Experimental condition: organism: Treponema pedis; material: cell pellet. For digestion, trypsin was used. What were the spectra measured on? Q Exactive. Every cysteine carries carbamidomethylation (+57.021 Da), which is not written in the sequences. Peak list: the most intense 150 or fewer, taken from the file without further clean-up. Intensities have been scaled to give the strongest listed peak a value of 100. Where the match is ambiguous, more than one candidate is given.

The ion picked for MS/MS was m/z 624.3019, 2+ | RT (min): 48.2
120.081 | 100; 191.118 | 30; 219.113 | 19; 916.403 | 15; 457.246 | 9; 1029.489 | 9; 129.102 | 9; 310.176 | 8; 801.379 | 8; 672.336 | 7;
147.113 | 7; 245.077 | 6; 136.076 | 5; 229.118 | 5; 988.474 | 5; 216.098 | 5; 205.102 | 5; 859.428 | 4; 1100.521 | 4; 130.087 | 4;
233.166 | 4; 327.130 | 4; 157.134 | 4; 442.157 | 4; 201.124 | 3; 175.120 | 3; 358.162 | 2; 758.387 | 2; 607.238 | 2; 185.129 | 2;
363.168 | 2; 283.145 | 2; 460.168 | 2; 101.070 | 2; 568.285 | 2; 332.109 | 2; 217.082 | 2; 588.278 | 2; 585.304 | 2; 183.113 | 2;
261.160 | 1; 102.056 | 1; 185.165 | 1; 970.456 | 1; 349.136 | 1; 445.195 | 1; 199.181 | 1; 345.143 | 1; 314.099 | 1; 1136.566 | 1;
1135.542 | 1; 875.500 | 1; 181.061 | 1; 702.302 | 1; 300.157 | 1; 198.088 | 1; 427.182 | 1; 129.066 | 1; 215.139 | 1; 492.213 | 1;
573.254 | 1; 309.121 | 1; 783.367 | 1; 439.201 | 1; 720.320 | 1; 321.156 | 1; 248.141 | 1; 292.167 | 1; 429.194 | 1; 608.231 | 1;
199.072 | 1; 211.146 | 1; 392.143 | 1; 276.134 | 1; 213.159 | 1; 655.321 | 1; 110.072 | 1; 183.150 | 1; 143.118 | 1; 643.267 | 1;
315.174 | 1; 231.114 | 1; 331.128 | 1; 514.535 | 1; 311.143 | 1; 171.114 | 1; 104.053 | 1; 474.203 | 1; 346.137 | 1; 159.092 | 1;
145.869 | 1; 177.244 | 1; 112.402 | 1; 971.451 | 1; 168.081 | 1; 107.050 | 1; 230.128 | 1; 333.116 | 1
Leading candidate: FALDESQFYK (prob. 99%)
Mods: none
Chemical formula: C59H82N12O18
Calculated monoisotopic mass: 1246.5870 Da
Precursor mass error: +1.8 ppm
Observed mass: 1246.589 Da
Order not shown by the fragments: none
Peak labels:
Imm-Q: 101.070
Imm-E: 102.056
Imm-F: 120.081
y1-H2O: 129.102
y1-NH3: 130.087
Imm-Y: 136.076
y1: 147.113
internal AL-CO: 157.134
internal AL: 185.129
a2: 191.118
internal SQ-H2O: 198.088
internal ES-H2O: 199.072
internal LD-CO: 201.124
internal SQ: 216.098
internal ES: 217.082
b2: 219.113
internal LD: 229.118
internal DE: 245.077
internal QF-CO: 248.141
internal QF: 276.134
y2-H2O: 292.167
internal ALD: 300.157
y2: 310.176
internal DES-H2O: 314.099
internal ESQ-H2O: 327.130
internal DES: 332.109
internal ESQ: 345.143
internal LDE: 358.162
internal SQF: 363.168
internal QFY: 439.201
internal LDES: 445.195
y3: 457.246
internal DESQ: 460.168
internal ESQF: 492.213
y4: 585.304
y5: 672.336
y6-H2O: 783.367
y6: 801.379
y7: 916.403
y8: 1029.489
y9: 1100.521
Another precursor seems to contribute: LFETGLSYYR [z=2] - y1 175.120, b2 261.160, y4 588.278, y6 758.387, y7 859.428, y8 988.474, y9 1135.542